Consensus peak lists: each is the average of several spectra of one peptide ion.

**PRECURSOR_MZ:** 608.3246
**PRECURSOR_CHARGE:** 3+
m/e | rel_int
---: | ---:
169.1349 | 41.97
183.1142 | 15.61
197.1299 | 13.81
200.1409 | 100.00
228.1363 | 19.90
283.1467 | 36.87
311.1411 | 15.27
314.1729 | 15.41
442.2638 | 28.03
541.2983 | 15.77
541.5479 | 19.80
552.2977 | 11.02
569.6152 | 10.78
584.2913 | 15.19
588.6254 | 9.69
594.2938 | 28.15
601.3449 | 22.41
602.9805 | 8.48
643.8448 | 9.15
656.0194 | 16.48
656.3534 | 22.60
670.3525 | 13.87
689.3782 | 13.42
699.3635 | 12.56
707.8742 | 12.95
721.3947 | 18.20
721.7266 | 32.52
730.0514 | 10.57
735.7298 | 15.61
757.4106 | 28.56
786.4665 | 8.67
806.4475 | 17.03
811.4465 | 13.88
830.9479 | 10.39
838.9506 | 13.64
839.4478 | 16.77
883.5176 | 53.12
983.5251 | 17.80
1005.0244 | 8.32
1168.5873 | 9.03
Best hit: TVHN(+0.98)VEMKPGKGGQLAR
P(correct): 90%
Backbone bonds with an ion: 3 of 16
Source protein: Large ribosomal subunit protein uL2 (rplB, P60422)
Position in protein: 140-156
Taxon: Escherichia coli
Assigned peaks:
b_2-H2O+ 183.1142
y_9++ 442.2638
y_6+ 601.3449
y_8+ 786.4665
y_9+ 883.5176

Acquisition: organism=Escherichia coli. Frag. method: HCD.